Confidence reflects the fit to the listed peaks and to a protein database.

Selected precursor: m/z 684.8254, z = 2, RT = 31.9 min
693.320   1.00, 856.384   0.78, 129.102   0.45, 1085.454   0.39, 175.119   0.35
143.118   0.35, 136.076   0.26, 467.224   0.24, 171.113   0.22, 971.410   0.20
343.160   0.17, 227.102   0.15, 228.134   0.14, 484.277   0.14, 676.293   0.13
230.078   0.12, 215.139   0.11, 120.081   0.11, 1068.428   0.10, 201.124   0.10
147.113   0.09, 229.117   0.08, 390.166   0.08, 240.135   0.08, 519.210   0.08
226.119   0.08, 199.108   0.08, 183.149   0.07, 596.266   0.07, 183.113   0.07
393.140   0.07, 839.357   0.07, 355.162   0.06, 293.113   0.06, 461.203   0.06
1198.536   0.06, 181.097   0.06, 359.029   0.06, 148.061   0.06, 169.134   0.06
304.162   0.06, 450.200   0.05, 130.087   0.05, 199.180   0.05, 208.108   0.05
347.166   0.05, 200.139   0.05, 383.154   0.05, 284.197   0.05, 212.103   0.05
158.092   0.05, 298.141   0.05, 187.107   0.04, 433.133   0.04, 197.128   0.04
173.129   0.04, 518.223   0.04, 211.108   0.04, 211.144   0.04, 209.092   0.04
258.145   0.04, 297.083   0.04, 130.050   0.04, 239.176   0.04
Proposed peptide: GLINDYPEYER
Estimated confidence: 0.99
Modified residues: none
Calculated mass: 1367.6357 Da
Precursor mass error: +0.4 ppm
Matched intensity: 69%
Bond coverage: 9 of 10
What each peak is: 693.320 y5, 856.384 y6, 1085.454 y8, 175.119 y1, 143.118 a2, 136.076 Y immonium, 467.224 y3, 171.113 b2, 971.410 y7, 343.160 internal IND, 227.102 internal PE, 228.134 internal IN, 676.293 y5-NH3, 230.078 internal ND, 1068.428 y8-NH3, 390.166 internal YPE, 519.210 internal PEYE, 199.108 internal PE-CO, 596.266 y4, 393.140 internal NDY, 839.357 y6-NH3, 293.113 internal EY, 1198.536 y9, 304.162 y2, 450.200 y3-NH3, 347.166 y5++, 200.139 internal IN-CO, 284.197 b3, 158.092 y1-NH3, 209.092 internal PE-H2O

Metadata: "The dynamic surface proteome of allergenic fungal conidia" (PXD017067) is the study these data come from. Experimental condition: organism: Alternaria alternata; material: resting conidia. The peptides come from proteins digested with trypsin. The instrument used was Q Exactive.